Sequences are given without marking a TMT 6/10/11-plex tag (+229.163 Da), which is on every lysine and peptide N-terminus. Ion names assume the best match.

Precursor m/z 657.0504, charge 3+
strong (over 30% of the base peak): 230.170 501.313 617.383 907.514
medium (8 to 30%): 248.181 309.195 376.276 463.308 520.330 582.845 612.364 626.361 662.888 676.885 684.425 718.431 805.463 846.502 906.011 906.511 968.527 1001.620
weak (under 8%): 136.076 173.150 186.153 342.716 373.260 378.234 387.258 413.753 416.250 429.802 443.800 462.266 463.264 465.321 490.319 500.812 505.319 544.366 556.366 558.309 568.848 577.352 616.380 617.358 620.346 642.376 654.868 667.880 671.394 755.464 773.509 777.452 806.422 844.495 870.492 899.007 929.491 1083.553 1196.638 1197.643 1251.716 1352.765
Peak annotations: 376.276 y1 | 463.308 y2 | 520.330 y3 | 617.383 y4 | 309.195 y4²⁺ | 718.431 y5 | 805.463 y6 | 968.527 y7 | 1083.553 y8 | 1196.638 y9 | 777.452 y10²⁺ | 416.250 b1 | 773.509 b2 | 387.258 b2²⁺ | 443.800 b3²⁺ | 1001.620 b4 | 501.313 b4²⁺ | 582.845 b5²⁺ | 1251.716 b6 | 626.361 b6²⁺ | 1352.765 b7 | 676.885 b7²⁺ | 617.358 b6-H2O²⁺ | 667.880 b7-H2O²⁺ | 136.076 Y immonium | 230.170 whole tag | 1197.643 y9 13C
What it could be:
- WKLDYSTPGSK | almost certain
Modifications: only the fixed ones
Chemical formula: C83[13C]12H148N17[15N]3O24
Calculated mass: 1968.1289 Da
Share of listed intensity explained: 66%
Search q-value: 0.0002
Neutral mass: 1968.129 Da

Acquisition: Biological source: Drosophila melanogaster. The sample: run type: fraction series; strain: w1118; material: thorax (skeletal muscle), male; mixed conditions: age 1 week and 8 weeks; fraction: 14. The digest was prepared with trypsin. Which instrument and fragmentation? Orbitrap Fusion and HCD.